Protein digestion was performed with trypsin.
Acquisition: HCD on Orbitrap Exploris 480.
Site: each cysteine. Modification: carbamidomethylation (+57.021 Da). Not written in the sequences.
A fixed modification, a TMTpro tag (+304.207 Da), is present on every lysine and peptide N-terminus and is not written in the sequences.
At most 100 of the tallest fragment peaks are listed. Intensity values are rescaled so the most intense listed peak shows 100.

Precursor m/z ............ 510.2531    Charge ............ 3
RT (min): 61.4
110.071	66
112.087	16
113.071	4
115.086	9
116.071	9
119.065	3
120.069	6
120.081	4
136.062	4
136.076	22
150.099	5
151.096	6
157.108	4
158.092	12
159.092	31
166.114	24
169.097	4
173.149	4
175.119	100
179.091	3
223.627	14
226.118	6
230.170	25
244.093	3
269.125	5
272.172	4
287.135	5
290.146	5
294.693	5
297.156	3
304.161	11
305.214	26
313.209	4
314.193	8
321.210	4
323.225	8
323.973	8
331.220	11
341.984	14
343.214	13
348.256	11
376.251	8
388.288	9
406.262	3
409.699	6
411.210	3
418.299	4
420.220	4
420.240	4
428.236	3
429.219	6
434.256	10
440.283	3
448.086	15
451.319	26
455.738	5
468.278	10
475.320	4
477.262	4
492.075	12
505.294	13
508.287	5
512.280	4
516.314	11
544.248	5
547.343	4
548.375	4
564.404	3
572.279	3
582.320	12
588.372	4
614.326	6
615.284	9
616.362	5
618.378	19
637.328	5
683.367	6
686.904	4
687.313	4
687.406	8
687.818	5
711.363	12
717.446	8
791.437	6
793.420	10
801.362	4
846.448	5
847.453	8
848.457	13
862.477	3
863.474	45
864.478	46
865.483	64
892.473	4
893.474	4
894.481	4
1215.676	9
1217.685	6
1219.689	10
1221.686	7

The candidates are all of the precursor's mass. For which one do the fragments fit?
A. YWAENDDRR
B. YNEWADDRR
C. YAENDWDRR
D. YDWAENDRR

Option B, YNEWADDRR. b and y ions matched: 5 for A, 8 for B, 5 for C and 5 for D.

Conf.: confident, 99%
Peak identities:
112.087: immonium R-NH3
136.076: immonium Y
157.108: y1-H2O+
158.092: y1-NH3+
159.092: immonium W
166.114: y2++
175.119: y1+
223.627: y3++
305.214: cleaved tag
313.209: y2-H2O+
314.193: y2-NH3+
331.220: y2+
409.699: y6++
428.236: y3-H2O+
429.219: y3-NH3+
440.283: a1+
468.278: b1+
544.248: y4-NH3+
582.320: b2+
615.284: y5-NH3+
683.367: a3+
711.363: b3+
801.362: y6-NH3+